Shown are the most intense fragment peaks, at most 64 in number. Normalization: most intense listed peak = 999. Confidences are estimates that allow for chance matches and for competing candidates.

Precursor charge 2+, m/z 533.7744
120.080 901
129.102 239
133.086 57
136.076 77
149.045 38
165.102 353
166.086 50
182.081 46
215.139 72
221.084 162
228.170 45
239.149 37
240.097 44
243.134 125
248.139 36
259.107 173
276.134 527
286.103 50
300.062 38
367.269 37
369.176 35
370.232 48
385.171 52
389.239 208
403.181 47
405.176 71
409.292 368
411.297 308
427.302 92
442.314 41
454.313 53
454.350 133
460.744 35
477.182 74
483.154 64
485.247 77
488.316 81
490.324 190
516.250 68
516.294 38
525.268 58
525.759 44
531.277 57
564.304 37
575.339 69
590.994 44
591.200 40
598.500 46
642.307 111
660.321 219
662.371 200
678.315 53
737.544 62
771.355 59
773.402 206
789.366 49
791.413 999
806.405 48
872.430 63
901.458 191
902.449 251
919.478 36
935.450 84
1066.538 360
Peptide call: FQESSVKEL
How sure: 99%
Calculated monoisotopic mass: 1065.5342 Da; Error: +0.0 ppm; Matched intensity: 54%; Bonds covered: 7 of 8; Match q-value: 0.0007; Organism: Homo sapiens; Order not fixed by the main ion series: S5-V6
Fragment assignments:
120.080 901 immonium F
129.102 239 unassigned
133.086 57 unassigned
136.076 77 unassigned
149.045 38 unassigned
165.102 353 unassigned
166.086 50 unassigned
182.081 46 unassigned
215.139 72 unassigned
221.084 162 unassigned
228.170 45 VK internal
239.149 37 unassigned
240.097 44 unassigned
243.134 125 y2-18
248.139 36 a2
259.107 173 b2-17
276.134 527 b2
286.103 50 unassigned
300.062 38 unassigned
367.269 37 unassigned
369.176 35 unassigned
370.232 48 unassigned
385.171 52 unassigned
389.239 208 y3
403.181 47 ESSV internal
405.176 71 b3
409.292 368 unassigned
411.297 308 unassigned
427.302 92 unassigned
442.314 41 unassigned
454.313 53 unassigned
454.350 133 unassigned
460.744 35 unassigned
477.182 74 unassigned
483.154 64 unassigned
485.247 77 unassigned
488.316 81 unassigned
490.324 190 unassigned
516.250 68 unassigned
516.294 38 unassigned
525.268 58 unassigned
525.759 44 unassigned
531.277 57 unassigned
564.304 37 unassigned
575.339 69 y5
590.994 44 unassigned
591.200 40 unassigned
598.500 46 unassigned
642.307 111 unassigned
660.321 219 unassigned
662.371 200 y6
678.315 53 b6
737.544 62 unassigned
771.355 59 unassigned
773.402 206 y7-18
789.366 49 unassigned
791.413 999 y7
806.405 48 b7
872.430 63 unassigned
901.458 191 y8-18
902.449 251 y8-17
919.478 36 y8
935.450 84 b8
1066.538 360 precursor

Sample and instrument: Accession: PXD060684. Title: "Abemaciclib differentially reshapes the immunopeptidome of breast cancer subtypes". Organism of origin: Homo sapiens. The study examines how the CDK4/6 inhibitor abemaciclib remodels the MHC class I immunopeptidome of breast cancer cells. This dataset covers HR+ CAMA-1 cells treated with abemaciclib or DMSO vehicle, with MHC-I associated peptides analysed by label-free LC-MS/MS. Sample conditions: strain: CAMA-1; material: cell line; health: breast adenocarcinoma (HR+); treatment: abemaciclib. No protease step here; the peptides were measured undigested. The instrument in this experiment was LTQ FT.